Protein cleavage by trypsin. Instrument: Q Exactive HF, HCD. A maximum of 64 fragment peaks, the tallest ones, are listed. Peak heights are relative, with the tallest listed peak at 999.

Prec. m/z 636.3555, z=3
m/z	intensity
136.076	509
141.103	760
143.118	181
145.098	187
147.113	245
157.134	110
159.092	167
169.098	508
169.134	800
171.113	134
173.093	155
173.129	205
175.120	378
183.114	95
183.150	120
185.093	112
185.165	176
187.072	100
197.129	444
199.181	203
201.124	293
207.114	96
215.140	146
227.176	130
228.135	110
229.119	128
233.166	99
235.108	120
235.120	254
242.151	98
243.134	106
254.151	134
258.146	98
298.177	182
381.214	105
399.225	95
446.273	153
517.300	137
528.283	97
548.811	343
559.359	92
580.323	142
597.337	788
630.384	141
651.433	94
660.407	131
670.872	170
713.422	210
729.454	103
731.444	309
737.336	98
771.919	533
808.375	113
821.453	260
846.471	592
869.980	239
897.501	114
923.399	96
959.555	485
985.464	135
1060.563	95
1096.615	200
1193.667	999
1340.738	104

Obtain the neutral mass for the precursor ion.
Take the m/z, subtract 1.00728, multiply what remains by 3, and you get 1906.045 Da.

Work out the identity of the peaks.
1193.667: y11; 169.134: internal PV-CO; 597.337: y11^2; 141.103: a2; 846.471: y8; 771.919: y14^2; 169.098: b2; 959.555: y9; 197.129: internal PV; 175.120: y1; 548.811: y10^2; 731.444: y7; 201.124: internal VT; 821.453: y15^2; 235.120: internal PH; 869.980: y16^2; 173.129: internal VT-CO; 1096.615: y10; 145.098: internal AT-CO; 298.177: internal PVT; 670.872: y12^2; 173.093: internal AT; 446.273: y4; 215.140: internal TI; 580.323: y16^3; 660.407: y6; 229.119: internal LD; 1340.738: y12; 187.072: internal DA; 183.114: internal VT-H2O; 399.225: internal PVTT; 559.359: y5

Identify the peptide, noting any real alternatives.
PAPVTTFPHLDATIALSR
Confidence in the match: 0.99
Not ruled out: none in contention